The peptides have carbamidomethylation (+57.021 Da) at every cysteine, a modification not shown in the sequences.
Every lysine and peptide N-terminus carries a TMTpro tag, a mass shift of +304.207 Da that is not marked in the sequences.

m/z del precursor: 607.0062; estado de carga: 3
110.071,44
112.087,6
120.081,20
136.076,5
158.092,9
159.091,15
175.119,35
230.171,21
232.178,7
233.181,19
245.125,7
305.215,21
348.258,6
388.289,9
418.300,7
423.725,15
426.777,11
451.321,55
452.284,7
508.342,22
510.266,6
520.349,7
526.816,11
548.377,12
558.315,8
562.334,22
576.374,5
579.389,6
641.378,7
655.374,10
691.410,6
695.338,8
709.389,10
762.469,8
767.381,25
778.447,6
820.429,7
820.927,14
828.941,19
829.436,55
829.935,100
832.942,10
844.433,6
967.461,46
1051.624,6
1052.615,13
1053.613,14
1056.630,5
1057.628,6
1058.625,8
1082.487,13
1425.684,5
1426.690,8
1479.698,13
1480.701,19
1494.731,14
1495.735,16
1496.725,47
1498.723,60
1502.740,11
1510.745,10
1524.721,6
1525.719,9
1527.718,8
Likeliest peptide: KDAEAWFTSR [very high]
Mods: only the fixed ones; Formula: C70[13C]14H129N17[15N]4O23; Backbone bonds with an ion: 6 of 9; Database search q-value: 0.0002; Species: Homo sapiens
Annotated peaks: 112.087 R-NH3 immonium, 120.081 F immonium, 158.092 y_1-NH3, 159.091 W immonium, 175.119 y_1, 245.125 y_2-NH3, 305.215 whole tag, 426.777 b_2++, 510.266 y_4, 526.816 b_4++, 562.334 b_5++, 655.374 b_6++, 767.381 y_6, 967.461 y_8, 1052.615 b_4, 1053.613 b_4 13C, 1082.487 y_9

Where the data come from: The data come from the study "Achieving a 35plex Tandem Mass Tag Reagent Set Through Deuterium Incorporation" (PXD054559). Material from Homo sapiens was analysed. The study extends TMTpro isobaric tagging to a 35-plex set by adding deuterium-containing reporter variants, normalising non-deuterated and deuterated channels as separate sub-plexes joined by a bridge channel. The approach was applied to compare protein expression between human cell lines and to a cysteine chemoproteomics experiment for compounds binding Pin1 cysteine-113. Conditions of this sample: material: cells. Cleavage enzyme: trypsin. Fragmentation method: HCD.